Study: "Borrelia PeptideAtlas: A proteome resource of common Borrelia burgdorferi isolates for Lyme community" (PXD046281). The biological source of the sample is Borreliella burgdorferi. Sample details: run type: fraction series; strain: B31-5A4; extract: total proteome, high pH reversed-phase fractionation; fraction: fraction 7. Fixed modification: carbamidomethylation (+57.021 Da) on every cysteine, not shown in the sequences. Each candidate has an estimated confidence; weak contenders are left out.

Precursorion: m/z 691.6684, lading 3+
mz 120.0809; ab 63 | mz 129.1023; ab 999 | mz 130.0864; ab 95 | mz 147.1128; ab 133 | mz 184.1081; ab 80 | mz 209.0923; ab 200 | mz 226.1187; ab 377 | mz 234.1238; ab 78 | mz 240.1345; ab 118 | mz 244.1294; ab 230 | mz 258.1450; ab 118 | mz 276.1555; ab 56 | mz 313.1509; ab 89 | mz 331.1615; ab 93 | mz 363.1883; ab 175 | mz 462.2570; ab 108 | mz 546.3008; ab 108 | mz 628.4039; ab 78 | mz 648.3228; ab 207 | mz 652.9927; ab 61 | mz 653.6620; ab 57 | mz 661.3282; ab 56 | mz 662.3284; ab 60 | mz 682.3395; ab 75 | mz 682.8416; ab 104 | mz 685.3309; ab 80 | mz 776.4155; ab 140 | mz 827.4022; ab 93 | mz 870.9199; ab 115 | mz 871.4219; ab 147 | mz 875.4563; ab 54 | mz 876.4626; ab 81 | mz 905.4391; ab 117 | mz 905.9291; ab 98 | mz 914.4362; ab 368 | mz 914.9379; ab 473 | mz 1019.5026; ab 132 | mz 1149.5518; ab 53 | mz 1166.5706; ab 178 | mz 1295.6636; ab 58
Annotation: no assignments
Putative peptide: no confident match